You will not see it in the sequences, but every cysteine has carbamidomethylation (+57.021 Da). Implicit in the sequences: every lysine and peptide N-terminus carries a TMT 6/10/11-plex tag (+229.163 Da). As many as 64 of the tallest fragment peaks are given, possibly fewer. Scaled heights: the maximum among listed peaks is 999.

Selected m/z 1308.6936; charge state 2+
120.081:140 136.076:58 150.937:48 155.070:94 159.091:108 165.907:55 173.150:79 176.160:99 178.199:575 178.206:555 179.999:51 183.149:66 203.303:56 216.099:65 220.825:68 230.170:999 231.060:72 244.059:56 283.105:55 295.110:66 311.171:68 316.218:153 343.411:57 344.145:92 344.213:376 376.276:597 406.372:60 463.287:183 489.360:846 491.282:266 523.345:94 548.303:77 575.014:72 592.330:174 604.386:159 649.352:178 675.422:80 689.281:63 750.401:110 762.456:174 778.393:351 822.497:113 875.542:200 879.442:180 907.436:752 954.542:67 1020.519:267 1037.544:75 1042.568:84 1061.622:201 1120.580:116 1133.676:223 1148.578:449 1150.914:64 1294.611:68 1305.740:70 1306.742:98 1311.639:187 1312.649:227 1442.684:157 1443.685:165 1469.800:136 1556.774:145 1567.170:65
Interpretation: NFTGEEIQYMLWLSADLK (high)
Elemental formula: C115[13C]8H188N24[15N]2O34S
Protein's organism: Mus musculus
Order taken from the database: none
Identified fragments:
120.08	Imm-F
136.08	Imm-Y
159.09	Imm-W
230.17	whole tag
295.11	int(YM)
316.22	a1+
344.21	b1+
376.28	y1+
463.29	a2+
489.36	y2+
491.28	b2+
592.33	b3+
604.39	y3+
649.35	b4+
675.42	y4+
750.40	a5+
762.46	y5+
778.39	b5+
875.54	y6+
879.44	a6+
907.44	b6+
1020.52	b7+
1061.62	y7+
1120.58	a8+
1148.58	b8+
1294.61	b9-NH3+
1305.74	y9+
1306.74	y9+ iso1
1311.64	b9+
1312.65	b9+ iso1
1442.68	b10+
1443.69	b10+ iso1

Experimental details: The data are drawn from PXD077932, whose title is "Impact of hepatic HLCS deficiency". The origin of the sample is Mus musculus. Enzyme: trypsin. Spectra were recorded on Orbitrap Fusion Lumos using HCD fragmentation.